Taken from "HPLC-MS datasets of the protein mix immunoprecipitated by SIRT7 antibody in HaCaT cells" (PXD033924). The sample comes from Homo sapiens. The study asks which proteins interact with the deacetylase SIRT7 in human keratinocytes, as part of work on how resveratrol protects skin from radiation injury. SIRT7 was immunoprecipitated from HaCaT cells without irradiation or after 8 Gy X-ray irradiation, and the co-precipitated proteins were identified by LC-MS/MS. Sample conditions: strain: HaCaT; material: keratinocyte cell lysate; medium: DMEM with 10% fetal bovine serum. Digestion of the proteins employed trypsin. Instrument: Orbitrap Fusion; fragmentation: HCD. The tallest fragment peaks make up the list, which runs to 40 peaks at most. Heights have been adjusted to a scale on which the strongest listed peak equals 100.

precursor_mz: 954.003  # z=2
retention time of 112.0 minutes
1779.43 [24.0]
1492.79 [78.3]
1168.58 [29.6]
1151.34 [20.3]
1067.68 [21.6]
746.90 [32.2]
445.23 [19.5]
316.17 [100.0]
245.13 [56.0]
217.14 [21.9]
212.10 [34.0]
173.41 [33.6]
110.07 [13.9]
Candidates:
1. LMAVPNLFMLETVDSVK (fairly confident, 90%)
Mods: none; Matched intensity: 73%; Backbone bonds with an ion: 4 of 16; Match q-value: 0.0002; Protein: Pyridoxal phosphate homeostasis protein (PLPBP, O94903); Location: 105-121; Species: Homo sapiens
What each peak is: 1168.58 y10; 1492.79 y13; 746.90 y13(2+); 245.13 b2; 316.17 b3; 217.14 a2; 212.10 int. PN